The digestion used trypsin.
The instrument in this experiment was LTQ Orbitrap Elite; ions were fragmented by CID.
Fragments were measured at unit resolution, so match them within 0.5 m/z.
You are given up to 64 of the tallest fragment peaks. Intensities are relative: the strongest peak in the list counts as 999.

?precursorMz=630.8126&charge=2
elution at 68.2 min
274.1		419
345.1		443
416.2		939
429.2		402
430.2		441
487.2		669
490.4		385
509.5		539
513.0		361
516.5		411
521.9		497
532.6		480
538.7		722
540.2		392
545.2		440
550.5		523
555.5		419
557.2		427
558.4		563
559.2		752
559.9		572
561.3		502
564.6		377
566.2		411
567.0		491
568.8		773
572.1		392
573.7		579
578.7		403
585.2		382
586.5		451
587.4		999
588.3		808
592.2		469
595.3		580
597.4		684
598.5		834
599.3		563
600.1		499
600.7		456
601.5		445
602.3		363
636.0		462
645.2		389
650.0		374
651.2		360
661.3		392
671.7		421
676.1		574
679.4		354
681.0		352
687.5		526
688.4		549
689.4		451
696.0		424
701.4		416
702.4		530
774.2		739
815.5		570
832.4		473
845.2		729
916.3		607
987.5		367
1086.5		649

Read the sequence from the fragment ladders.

The precursor sits at m/z 630.8126 with charge 2+, so the neutral mass is 1259.611 Da.

With water plus a proton (19.018) as the starting point, the y ladder from the C-terminus reads:
y2 274.1: +255.1 = a gap, perhaps R + V
y3 345.1: +71.0 = A
y4 416.2: +71.1 = A
y5 487.2: +71.0 = A
y6 558.4: +71.2 = A
y7 687.5: +129.1 = E
y8 815.5: +128.0 = K/Q
Beyond the last y ion, up to the whole peptide (MH+): 445.1 = an open gap

Reading from the N-terminal end, the b series starts at a proton (1.007):
b ion 774.2: +773.2 = an open gap
b ion 845.2: +71.0 = A
b ion 916.3: +71.1 = A
b ion 987.5: +71.2 = A
b ion 1086.5: +99.0 = V
Subtracting water and the last b ion from MH+: 156.1 = R

From these steps alone: (445.1 Da)(K/Q)EAAAAVR.

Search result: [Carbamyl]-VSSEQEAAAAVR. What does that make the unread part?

- [Carbamyl]-VSSE: calculated 445.181, observed 445.1
Total: 1259.611 Da calculated, 1259.611 Da from the precursor.

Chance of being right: 0.90
Peak annotations:
y2 274.1
y3 345.1
y4 416.2
y5 487.2
y10²⁺ 516.5
y6 558.4
y11²⁺ 559.9
y7 687.5
b7 774.2
y8 815.5
b8 845.2
b9 916.3
b10 987.5
b11 1086.5